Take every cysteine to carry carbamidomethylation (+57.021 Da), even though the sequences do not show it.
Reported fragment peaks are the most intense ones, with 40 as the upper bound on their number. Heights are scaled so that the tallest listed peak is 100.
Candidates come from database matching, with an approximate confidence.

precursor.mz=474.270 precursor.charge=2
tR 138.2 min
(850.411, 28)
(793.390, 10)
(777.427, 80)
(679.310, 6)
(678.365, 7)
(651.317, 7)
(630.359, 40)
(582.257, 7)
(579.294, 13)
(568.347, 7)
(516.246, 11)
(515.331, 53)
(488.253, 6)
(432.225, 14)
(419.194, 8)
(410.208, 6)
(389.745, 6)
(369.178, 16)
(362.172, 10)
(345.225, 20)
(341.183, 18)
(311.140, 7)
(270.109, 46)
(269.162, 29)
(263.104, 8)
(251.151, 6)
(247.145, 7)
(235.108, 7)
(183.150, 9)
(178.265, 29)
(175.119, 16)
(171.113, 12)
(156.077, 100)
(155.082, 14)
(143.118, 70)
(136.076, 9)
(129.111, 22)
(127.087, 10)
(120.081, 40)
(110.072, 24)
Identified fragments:
  120.08 imm. F
  143.12 a2
  171.11 b2
  175.12 y1
  345.23 y3
  515.33 y5
  630.36 y6
  777.43 y7
Possible sequences:
- GIFDGIGIR	99%
Chemical formula: C43H70N12O12
Explained intensity: 40%
Cleavages seen: 5 of 8
Source protein: Probable UDP-glucose 4-epimerase protein (RHE_PF00088, Q2JZK5)
Position in protein: 159-167
Order not shown by the fragments: G1-I2, G5-I6, G7-I8

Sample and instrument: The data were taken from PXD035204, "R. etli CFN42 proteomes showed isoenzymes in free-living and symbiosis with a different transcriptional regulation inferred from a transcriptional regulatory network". The sample material stems from Rhizobium etli CFN 42. Sample conditions: strain: CFN42; material: free-living cells; setting: free-living culture; time: 6 h growth; medium: minimal medium with ammonium chloride and succinate. The proteins were cleaved with trypsin. Acquired on LTQ with HCD.